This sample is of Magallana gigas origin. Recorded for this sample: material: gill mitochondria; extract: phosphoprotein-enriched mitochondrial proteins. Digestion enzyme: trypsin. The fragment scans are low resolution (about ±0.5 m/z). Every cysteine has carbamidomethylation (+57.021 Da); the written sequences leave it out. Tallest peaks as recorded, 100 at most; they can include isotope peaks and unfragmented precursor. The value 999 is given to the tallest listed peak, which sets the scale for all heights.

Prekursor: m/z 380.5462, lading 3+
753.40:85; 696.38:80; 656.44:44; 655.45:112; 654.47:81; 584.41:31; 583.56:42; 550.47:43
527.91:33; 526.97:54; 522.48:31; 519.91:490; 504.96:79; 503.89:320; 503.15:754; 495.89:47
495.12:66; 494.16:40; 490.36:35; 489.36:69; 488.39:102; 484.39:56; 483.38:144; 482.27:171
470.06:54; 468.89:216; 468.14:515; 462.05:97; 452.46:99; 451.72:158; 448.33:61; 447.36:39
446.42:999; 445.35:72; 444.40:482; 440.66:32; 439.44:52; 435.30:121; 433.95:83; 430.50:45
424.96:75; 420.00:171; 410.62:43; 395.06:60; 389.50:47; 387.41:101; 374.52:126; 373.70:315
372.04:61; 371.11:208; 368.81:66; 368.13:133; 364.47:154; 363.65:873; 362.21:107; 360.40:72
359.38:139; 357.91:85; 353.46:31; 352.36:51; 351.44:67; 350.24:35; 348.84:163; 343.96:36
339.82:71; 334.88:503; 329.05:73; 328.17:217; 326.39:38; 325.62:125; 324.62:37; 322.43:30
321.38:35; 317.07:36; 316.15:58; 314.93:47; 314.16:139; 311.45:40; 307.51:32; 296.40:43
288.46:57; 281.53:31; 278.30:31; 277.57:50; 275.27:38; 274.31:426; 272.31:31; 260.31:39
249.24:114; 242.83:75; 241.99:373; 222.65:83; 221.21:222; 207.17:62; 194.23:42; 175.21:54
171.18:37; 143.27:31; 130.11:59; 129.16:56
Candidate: TFKDGFGIVR
Chance of being right: 0.99
Modifications: none
Formula: C53H82N14O14
Bond coverage: 6 of 9
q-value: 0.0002
Protein: Major vault protein (CGI_10024475, K1QQR1)
Residues: 236-245
Fragment assignments:
ion	m/z
y1+	175.21
y2+	274.31
y3+	387.41
y4+	444.40
y4++	222.65
y8++	446.42
y9++	519.91
b2+	249.24
b6+	696.38
b6++	348.84
b7+	753.40
b8++	433.95
b7-H2O++	368.13
a2+	221.21
y4+ isotope	445.35